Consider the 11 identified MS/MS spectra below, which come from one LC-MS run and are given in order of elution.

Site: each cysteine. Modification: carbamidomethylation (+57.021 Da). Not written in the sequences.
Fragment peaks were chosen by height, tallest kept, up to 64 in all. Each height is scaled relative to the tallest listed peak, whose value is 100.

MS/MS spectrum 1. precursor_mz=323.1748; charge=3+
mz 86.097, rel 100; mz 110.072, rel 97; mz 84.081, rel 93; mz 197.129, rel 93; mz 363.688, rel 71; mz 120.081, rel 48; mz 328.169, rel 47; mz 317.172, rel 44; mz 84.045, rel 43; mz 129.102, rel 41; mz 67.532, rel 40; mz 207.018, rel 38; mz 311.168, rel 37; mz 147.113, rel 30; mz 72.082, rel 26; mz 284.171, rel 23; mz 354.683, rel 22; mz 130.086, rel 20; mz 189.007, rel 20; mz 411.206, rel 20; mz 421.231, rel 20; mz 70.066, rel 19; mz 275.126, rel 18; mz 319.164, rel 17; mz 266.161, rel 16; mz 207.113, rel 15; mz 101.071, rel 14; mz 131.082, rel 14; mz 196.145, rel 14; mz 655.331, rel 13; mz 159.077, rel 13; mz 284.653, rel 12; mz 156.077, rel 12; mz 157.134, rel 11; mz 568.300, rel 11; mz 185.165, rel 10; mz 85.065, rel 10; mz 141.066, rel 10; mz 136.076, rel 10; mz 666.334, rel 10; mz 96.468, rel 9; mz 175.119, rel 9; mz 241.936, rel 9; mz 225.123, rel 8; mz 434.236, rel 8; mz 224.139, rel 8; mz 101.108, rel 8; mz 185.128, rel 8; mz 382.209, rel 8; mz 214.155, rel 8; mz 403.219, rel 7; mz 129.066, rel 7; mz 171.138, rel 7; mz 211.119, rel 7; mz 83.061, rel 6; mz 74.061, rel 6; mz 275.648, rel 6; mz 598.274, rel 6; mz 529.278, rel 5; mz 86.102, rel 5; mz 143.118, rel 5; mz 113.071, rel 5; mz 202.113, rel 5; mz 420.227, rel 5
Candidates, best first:
1. QLASFHHK | 99%
Theoretical neutral mass: 966.5035 Da
Precursor neutral mass: 966.503 Da
Ion assignments: 74.06 y1++, 84.05 Imm-Q-NH3, 84.08 Imm-K-NH3, 86.10 Imm-L/I, 101.07 a1, 101.11 Imm-K, 110.07 Imm-H, 120.08 Imm-F, 129.10 y1-H2O, 130.09 y1-NH3, 131.08 internal-AS-CO, 141.07 internal-AS-H2O, 147.11 y1, 157.13 internal-LA-CO, 159.08 internal-AS, 185.13 internal-LA, 211.12 y3++, 214.16 a2, 224.14 b2-H2O, 225.12 b2-NH3, 266.16 y2-H2O, 275.13 internal-HH, 284.17 y2, 284.65 y4++, 317.17 parent-H2O+++, 319.16 y5-H2O++, 328.17 y5++, 354.68 y6-H2O++, 363.69 y6++, 382.21 b4-H2O, 403.22 y3-H2O, 411.21 b7++, 420.23 y7++, 421.23 y3, 529.28 b5-H2O, 568.30 y4, 655.33 y5, 666.33 b6-H2O

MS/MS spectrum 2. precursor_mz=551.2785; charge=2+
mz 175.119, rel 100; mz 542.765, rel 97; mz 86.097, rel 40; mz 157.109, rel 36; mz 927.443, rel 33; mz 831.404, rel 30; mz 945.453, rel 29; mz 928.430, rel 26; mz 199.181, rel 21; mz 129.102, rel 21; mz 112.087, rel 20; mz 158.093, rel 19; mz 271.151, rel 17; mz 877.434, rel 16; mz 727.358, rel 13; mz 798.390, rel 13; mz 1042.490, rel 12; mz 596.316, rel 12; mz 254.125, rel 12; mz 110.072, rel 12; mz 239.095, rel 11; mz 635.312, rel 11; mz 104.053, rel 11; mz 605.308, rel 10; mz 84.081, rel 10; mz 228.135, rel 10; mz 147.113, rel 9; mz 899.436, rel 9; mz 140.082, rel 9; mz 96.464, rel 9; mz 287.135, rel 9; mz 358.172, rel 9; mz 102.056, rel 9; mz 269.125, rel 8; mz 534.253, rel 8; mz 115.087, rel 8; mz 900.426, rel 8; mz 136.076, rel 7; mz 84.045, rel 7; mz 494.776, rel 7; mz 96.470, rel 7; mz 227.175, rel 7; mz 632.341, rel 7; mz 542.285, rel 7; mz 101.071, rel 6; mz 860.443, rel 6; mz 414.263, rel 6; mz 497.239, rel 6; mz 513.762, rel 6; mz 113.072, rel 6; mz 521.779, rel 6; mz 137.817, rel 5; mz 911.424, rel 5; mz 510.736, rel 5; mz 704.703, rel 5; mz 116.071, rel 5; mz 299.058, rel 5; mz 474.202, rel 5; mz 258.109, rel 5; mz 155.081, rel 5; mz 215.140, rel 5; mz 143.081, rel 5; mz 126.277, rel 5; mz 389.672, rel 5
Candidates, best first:
1. RNPEVMAER | 99%
Theoretical neutral mass: 1100.5397 Da
Precursor neutral mass: 1100.542 Da
Ion assignments: 84.05 Imm-E-H2O, 102.06 Imm-E, 104.05 Imm-M, 112.09 Imm-R-NH3, 157.11 y1-H2O, 158.09 y1-NH3, 175.12 y1, 254.13 b2-NH3, 271.15 b2, 287.14 y2-NH3, 358.17 y3-NH3, 542.77 parent-NH3++, 596.32 b5, 605.31 y5, 727.36 b6, 798.39 b7, 831.40 y7, 899.44 a8, 927.44 b8, 928.43 y8-NH3, 945.45 y8

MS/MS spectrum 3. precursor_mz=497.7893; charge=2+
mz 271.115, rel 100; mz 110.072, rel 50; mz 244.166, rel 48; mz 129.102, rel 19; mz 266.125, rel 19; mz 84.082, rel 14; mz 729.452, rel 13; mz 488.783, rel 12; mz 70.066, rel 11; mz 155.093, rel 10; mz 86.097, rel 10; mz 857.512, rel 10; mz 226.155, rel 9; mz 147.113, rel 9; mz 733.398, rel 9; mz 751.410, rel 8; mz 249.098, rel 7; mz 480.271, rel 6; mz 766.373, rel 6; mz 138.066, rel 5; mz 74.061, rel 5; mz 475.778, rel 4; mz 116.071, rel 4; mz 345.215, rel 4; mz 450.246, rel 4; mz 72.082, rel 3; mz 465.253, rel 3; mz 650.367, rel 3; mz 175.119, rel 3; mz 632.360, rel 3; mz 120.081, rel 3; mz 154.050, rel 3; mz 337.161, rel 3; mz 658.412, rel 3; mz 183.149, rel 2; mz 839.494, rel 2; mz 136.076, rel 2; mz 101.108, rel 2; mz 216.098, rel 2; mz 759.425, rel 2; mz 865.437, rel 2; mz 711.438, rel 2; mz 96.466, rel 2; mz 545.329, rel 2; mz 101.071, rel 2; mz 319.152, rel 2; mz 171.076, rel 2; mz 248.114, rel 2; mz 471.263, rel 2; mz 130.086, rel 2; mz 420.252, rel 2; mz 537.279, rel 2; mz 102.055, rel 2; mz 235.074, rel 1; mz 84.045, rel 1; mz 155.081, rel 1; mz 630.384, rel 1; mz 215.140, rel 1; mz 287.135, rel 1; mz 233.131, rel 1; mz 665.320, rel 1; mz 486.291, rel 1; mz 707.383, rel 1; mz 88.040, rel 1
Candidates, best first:
1. HQALSLTPK | 99%
Theoretical neutral mass: 993.5607 Da
Precursor neutral mass: 993.564 Da
Ion assignments: 70.07 Imm-P, 74.06 Imm-T, 84.05 Imm-Q-NH3, 84.08 Imm-K-NH3, 86.10 Imm-L/I, 101.07 Imm-Q, 101.11 Imm-K, 110.07 Imm-H, 129.10 y1-H2O, 130.09 y1-NH3, 147.11 y1, 215.14 internal-LT, 226.16 y2-H2O, 244.17 y2, 248.11 b2-H2O, 249.10 b2-NH3, 266.13 b2, 319.15 b3-H2O, 337.16 b3, 345.22 y3, 420.25 y8-H2O++, 450.25 b4, 488.78 parent-H2O++, 537.28 b5, 545.33 y5, 650.37 b6, 658.41 y6, 711.44 y7-H2O, 729.45 y7, 733.40 b7-H2O, 751.41 b7, 839.49 y8-H2O, 857.51 y8

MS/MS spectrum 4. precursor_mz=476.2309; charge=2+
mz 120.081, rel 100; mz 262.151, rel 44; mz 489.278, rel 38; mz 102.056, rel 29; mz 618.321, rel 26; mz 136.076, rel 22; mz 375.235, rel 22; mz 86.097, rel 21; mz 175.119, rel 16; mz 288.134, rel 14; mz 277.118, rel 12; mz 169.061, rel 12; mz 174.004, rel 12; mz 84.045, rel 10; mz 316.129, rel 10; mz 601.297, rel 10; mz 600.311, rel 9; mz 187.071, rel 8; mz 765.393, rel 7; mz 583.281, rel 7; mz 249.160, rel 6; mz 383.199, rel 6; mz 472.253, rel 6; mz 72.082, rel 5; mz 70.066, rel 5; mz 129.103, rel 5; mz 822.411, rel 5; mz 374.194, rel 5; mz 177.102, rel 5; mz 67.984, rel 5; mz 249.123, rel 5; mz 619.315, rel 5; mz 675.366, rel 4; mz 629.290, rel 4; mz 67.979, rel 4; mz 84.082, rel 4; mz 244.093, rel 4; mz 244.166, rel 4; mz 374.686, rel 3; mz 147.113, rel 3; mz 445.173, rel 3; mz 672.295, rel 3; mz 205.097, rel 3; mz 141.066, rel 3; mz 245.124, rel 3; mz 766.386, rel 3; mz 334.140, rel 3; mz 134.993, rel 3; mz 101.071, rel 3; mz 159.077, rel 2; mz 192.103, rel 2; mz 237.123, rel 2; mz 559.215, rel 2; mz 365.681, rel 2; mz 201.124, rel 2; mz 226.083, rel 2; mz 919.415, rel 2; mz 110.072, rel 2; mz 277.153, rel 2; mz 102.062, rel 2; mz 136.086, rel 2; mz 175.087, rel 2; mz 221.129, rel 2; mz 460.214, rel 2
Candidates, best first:
1. EGFENISR | 99%
Theoretical neutral mass: 950.4458 Da
Precursor neutral mass: 950.447 Da
Ion assignments: 84.05 Imm-E-H2O, 86.10 Imm-L/I, 102.06 a1, 120.08 Imm-F, 159.08 a2, 169.06 b2-H2O, 175.12 y1, 177.10 internal-GF-CO, 187.07 b2, 201.12 internal-IS, 205.10 internal-GF, 226.08 internal-EN-H2O, 244.09 internal-EN, 245.12 y2-NH3, 249.12 internal-FE-CO, 262.15 y2, 277.12 internal-FE, 316.13 b3-H2O, 334.14 b3, 374.19 y6-H2O++, 374.69 y6-NH3++, 375.24 y3, 383.20 y6++, 445.17 b4-H2O, 472.25 y4-NH3, 489.28 y4, 559.22 b5-H2O, 600.31 y5-H2O, 601.30 y5-NH3, 618.32 y5, 672.30 b6-H2O, 765.39 y6, 822.41 y7

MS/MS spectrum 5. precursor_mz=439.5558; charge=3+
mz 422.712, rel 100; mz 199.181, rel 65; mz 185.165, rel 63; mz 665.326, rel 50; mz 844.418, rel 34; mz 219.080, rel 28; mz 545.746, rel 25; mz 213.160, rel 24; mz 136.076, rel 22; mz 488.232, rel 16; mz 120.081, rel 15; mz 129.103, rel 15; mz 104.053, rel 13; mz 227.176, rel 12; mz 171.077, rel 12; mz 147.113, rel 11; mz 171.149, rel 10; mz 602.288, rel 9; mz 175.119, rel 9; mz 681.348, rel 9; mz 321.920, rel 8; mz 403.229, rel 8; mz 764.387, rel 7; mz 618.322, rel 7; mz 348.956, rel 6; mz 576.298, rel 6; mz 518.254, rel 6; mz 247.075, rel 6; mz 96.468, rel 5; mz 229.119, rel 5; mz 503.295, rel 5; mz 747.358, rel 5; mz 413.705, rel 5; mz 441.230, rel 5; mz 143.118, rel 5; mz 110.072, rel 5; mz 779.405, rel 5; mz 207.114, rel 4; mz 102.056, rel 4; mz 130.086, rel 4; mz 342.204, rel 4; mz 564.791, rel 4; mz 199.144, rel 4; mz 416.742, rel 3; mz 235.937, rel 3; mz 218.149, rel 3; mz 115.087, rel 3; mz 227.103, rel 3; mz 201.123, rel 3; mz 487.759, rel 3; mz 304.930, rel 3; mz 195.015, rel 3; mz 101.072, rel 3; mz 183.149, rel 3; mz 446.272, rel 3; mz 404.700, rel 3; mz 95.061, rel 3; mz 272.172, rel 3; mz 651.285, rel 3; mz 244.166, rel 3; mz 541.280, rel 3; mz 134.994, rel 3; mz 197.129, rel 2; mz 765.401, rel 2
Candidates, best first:
1. LIDMPEDERAK | 90%
2. LLDMPEDERAK | 10%
These differ only by I and L, which have the same mass.
Theoretical neutral mass: 1315.6442 Da
Precursor neutral mass: 1315.646 Da
Ion assignments under the best match: 102.06 Imm-E, 104.05 Imm-M, 129.10 y1-H2O, 130.09 y1-NH3, 147.11 y1, 199.18 a2, 201.12 y2-NH3, 218.15 y2, 219.08 internal-DM-CO, 227.10 internal-PE, 227.18 b2, 229.12 internal-ID, 247.08 internal-DM, 342.20 b3, 413.71 y7-H2O++, 422.71 y7++, 488.23 y8++, 503.30 y4, 545.75 y9++, 602.29 y10++, 618.32 y5, 747.36 y6, 844.42 y7

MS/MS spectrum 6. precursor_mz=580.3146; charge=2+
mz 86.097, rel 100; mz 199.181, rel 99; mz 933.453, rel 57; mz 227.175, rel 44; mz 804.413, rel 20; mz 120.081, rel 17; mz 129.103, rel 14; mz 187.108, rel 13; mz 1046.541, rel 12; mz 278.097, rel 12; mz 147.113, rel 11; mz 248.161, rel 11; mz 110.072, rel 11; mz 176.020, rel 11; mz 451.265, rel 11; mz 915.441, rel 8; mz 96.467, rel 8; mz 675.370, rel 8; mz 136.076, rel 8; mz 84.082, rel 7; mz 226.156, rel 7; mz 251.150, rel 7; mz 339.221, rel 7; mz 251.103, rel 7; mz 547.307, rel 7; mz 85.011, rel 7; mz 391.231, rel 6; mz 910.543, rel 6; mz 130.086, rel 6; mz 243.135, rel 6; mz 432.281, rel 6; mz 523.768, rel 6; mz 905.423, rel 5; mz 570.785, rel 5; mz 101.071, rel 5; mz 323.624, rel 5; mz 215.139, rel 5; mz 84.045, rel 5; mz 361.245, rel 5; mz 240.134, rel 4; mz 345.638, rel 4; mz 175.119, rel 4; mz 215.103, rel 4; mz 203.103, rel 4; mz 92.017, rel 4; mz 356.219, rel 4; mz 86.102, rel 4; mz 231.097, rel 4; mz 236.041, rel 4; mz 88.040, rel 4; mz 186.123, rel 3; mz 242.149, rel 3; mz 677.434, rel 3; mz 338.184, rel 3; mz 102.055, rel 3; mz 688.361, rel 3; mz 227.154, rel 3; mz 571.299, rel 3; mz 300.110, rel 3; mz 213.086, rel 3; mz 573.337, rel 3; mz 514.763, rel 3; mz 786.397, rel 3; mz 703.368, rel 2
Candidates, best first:
1. LLEEQDALTK | 99%
Theoretical neutral mass: 1158.6132 Da
Precursor neutral mass: 1158.615 Da
Ion assignments: 84.05 Imm-E-H2O, 84.08 Imm-K-NH3, 86.10 Imm-L/I, 88.04 Imm-D, 101.07 Imm-Q, 102.06 Imm-E, 129.10 y1-H2O, 130.09 y1-NH3, 147.11 y1, 199.18 a2, 215.14 internal-LT, 227.18 b2, 243.14 internal-LE, 248.16 y2, 338.18 y6++, 356.22 b3, 361.25 y3, 432.28 y4, 514.76 y9-H2O++, 523.77 y9++, 547.31 y5, 675.37 y6, 786.40 y7-H2O, 804.41 y7, 915.44 y8-H2O, 933.45 y8, 1046.54 y9

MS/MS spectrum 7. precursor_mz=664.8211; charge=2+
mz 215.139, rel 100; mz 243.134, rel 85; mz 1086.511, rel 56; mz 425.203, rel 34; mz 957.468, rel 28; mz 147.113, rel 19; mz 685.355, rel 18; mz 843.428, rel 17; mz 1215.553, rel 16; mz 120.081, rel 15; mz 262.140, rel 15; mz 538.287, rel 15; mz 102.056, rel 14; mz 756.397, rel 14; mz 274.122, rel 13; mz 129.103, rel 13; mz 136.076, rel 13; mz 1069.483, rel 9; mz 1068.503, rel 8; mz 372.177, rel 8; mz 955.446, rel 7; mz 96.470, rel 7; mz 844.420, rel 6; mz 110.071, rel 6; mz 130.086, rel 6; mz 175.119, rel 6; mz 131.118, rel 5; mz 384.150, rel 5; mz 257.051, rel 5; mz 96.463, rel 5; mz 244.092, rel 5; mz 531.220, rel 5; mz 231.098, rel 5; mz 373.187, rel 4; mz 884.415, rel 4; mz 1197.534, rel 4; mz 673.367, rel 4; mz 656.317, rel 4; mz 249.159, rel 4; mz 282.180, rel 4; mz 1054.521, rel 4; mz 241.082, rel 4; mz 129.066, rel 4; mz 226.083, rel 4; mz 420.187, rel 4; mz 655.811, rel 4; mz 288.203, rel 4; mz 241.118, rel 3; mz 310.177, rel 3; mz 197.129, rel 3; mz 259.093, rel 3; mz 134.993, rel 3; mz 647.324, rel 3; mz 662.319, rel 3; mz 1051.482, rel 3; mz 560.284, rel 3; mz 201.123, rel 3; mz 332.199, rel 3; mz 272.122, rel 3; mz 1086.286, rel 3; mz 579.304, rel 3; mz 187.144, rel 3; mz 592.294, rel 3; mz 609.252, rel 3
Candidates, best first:
1. LEENSAFIYDK | 99%
Theoretical neutral mass: 1327.6296 Da
Precursor neutral mass: 1327.628 Da
Ion assignments: 102.06 Imm-E, 120.08 Imm-F, 129.10 y1-H2O, 130.09 y1-NH3, 136.08 Imm-Y, 147.11 y1, 215.14 a2, 226.08 internal-EN-H2O, 231.10 internal-EE-CO, 241.08 internal-EE-H2O, 243.13 b2, 244.09 internal-EN, 259.09 internal-EE, 262.14 y2, 332.20 internal-AFI, 372.18 b3, 420.19 internal-NSAF, 425.20 y3, 538.29 y4, 655.81 parent-H2O++, 656.32 parent-H2O++ 13C, 685.36 y5, 756.40 y6, 843.43 y7, 957.47 y8, 1068.50 y9-H2O, 1069.48 y9-NH3, 1086.51 y9, 1197.53 y10-H2O, 1215.55 y10

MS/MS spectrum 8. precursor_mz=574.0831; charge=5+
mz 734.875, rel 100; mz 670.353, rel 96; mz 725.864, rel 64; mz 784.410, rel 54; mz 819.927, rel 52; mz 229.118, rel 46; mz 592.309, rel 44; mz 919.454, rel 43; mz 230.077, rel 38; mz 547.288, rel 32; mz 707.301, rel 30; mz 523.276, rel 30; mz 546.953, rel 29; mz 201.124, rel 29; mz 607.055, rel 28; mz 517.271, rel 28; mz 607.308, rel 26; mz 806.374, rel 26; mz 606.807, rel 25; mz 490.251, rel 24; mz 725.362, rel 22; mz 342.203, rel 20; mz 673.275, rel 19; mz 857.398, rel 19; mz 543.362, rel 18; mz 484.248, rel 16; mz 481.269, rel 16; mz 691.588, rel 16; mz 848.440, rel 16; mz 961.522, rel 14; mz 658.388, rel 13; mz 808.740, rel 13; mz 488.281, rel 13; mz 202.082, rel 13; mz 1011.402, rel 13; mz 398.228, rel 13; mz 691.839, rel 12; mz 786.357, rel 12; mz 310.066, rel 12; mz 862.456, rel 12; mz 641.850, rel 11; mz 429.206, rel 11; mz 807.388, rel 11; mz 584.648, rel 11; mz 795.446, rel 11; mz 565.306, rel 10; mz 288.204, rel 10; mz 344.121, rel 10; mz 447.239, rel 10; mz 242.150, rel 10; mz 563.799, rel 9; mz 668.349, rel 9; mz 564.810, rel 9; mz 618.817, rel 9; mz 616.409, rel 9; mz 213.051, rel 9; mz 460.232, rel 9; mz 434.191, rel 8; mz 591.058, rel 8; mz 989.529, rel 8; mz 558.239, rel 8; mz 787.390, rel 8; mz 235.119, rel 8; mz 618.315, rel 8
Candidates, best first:
1. NDNVPHM(+15.99)YGAIAVEGVGHGHHDALALR | 99%
Theoretical neutral mass: 2865.3729 Da
Precursor neutral mass: 2865.379 Da
Ion assignments: 201.12 internal-VE-CO, 202.08 a2, 213.05 b2-NH3, 229.12 internal-VE, 230.08 b2, 235.12 internal-PH, 242.15 internal-GAI, 288.20 y2, 344.12 b3, 398.23 y7++, 447.24 y13+++, 490.25 y14+++, 523.28 y15+++, 543.36 y5, 546.95 y16+++, 547.29 y16+++ 13C, 558.24 b10++, 563.80 y10++, 584.65 y17+++, 592.31 y11++, 641.85 y12++, 658.39 y6, 670.35 y13++, 673.28 internal-PHM(+15.99)YGA, 725.86 y14-H2O++, 734.88 y14++, 784.41 y15++, 795.45 y7, 808.74 y23+++, 819.93 y16++, 989.53 y9

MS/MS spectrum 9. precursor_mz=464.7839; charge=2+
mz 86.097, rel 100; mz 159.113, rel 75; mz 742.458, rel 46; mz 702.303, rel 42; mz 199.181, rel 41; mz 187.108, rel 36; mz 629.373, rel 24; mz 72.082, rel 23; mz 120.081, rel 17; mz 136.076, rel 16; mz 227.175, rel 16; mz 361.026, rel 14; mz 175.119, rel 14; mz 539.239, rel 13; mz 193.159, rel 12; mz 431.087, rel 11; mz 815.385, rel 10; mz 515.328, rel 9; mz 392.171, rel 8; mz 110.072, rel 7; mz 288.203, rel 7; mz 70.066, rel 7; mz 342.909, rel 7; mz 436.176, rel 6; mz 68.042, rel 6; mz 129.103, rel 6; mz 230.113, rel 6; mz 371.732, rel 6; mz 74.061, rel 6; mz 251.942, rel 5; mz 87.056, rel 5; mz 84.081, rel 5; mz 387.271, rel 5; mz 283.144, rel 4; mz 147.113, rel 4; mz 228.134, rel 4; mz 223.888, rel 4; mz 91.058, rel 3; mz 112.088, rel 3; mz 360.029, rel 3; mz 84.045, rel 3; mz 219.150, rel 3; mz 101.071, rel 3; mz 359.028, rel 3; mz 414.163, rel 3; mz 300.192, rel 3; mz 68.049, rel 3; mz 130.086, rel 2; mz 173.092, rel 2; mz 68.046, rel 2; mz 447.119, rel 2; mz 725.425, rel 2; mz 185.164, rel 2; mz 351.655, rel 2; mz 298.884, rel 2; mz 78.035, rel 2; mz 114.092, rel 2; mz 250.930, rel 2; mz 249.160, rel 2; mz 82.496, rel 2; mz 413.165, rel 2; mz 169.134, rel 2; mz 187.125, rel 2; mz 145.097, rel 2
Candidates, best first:
1. SVLNQVLR | 99%
Theoretical neutral mass: 927.5502 Da
Precursor neutral mass: 927.553 Da
Ion assignments: 72.08 Imm-V, 84.05 Imm-Q-NH3, 86.10 Imm-L/I, 87.06 Imm-N, 101.07 Imm-Q, 112.09 Imm-R-NH3, 159.11 a2, 175.12 y1, 187.11 b2, 228.13 internal-LN, 288.20 y2, 300.19 b3, 371.73 y6++, 387.27 y3, 515.33 y4, 629.37 y5, 725.43 y6-NH3, 742.46 y6

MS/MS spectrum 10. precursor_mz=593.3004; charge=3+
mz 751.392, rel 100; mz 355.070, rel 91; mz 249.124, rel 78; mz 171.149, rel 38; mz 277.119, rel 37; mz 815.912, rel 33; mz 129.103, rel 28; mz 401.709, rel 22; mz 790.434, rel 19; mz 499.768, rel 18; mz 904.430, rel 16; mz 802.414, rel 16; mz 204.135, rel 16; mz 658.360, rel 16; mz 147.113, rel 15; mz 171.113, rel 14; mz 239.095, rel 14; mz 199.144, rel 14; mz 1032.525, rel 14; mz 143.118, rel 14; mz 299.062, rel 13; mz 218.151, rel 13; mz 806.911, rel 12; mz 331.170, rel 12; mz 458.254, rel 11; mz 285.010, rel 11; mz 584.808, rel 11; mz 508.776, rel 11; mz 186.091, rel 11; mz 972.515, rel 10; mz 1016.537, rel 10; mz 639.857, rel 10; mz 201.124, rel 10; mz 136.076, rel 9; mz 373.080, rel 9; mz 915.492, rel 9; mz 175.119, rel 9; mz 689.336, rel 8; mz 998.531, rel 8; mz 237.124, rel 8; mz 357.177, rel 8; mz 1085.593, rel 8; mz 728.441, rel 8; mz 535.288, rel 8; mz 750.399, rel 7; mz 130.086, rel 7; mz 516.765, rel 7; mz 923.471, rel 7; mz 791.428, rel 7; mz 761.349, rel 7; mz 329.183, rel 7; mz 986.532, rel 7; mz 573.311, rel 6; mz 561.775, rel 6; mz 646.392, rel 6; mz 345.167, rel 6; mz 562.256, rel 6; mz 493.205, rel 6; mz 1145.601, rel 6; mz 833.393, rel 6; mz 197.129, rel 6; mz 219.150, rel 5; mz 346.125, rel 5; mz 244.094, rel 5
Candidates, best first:
1. FEGEGLIKADELEEAK | 99%
Theoretical neutral mass: 1776.8782 Da
Precursor neutral mass: 1776.879 Da
Ion assignments: 129.10 y1-H2O, 130.09 y1-NH3, 147.11 y1, 201.12 y2-NH3, 218.15 y2, 244.09 internal-GEG, 249.12 a2, 277.12 b2, 329.18 y3-H2O, 357.18 internal-GEGL, 516.77 y9++, 573.31 y10++, 658.36 y12++, 751.39 y14++, 806.91 y15-H2O++, 815.91 y15++, 833.39 y7, 904.43 y8, 1032.53 y9, 1145.60 y10

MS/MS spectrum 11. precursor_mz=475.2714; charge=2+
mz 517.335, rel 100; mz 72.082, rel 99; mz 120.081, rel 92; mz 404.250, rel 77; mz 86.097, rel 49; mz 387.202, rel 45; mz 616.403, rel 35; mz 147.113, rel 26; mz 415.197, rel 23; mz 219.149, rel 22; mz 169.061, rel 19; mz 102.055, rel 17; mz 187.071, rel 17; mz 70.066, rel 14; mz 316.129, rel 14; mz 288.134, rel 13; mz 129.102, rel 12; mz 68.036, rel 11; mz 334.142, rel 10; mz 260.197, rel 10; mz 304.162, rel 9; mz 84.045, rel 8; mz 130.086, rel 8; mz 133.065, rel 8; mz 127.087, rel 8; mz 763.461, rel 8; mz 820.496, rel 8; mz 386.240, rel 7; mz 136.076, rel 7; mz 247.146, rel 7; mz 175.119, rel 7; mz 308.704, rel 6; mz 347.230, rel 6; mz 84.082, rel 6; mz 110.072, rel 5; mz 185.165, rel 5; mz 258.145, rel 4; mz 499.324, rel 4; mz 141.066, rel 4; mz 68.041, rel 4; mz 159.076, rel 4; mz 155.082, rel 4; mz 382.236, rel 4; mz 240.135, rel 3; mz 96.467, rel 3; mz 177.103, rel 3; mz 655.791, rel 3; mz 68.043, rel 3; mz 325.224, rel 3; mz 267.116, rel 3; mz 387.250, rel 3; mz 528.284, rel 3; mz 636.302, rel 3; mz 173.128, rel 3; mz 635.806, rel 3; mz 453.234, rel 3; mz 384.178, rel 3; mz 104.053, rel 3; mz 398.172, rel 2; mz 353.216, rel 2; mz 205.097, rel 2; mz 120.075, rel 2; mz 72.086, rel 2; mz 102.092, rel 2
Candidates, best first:
1. EGFVLGSIK | 90%
2. EGFVIGSIK | 10%
These differ only by I and L, which have the same mass.
Theoretical neutral mass: 948.5280 Da
Precursor neutral mass: 948.528 Da
Ion assignments under the best match: 72.08 Imm-V, 84.05 Imm-E-H2O, 84.08 Imm-K-NH3, 86.10 Imm-L/I, 102.06 a1, 120.08 Imm-F, 129.10 y1-H2O, 130.09 y1-NH3, 147.11 y1, 159.08 a2, 169.06 b2-H2O, 177.10 internal-GF-CO, 187.07 b2, 205.10 internal-GF, 219.15 internal-FV-CO, 240.14 internal-LGS-H2O, 247.15 internal-FV, 258.15 internal-LGS, 260.20 y2, 308.70 y6++, 316.13 b3-H2O, 334.14 b3, 347.23 y3, 382.24 y7++, 386.24 y4-H2O, 404.25 y4, 415.20 b4-H2O, 499.32 y5-H2O, 517.34 y5, 528.28 b5-H2O, 616.40 y6, 763.46 y7, 820.50 y8

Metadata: Species in the dataset: Caenorhabditis briggsae and Pristionchus pacificus. Sample details: material: whole animals (gravid adults); genotype: wild type; treatment: IgG control (rabbit IgG); time: adult; extract: immunoprecipitation. Peptides were generated by digestion with trypsin. The instrument was Q Exactive Plus, and the fragmentation method was HCD.